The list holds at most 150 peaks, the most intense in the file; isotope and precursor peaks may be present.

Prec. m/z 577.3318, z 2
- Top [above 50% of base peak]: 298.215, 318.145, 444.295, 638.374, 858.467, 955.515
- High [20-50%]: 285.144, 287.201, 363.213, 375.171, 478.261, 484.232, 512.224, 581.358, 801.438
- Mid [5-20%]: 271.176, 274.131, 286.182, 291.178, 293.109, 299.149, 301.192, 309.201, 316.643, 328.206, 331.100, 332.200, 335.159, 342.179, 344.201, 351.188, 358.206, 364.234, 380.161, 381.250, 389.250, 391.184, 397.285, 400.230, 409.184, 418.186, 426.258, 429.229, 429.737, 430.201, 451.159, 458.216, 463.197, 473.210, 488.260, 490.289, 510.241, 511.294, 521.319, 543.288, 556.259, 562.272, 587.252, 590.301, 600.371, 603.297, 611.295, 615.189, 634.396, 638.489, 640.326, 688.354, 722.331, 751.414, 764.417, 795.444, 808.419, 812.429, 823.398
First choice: VVPGYGHGVLR (99%)
Modified residues: none
Formula: C53H84N16O13
Precursor mass error: +7.5 ppm
Cleavages seen: 6 of 10
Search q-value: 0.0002
Organism: Hordeum vulgare
Neutral mass: 1152.649 Da
Residues whose order the peaks leave open: G8-R11
Assignments:
444.295: y4
581.358: y5
291.178: y5^2+
638.374: y6
801.438: y7
858.467: y8
429.737: y8^2+
955.515: y9
478.261: y9^2+
271.176: y2-NH3
318.145: internal PGY
375.171: internal PGYG
512.224: internal PGYGH

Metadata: The sample was taken from Hordeum vulgare. Experimental condition: strain: Morex. Digestion of the proteins employed trypsin. Data acquired on maXis.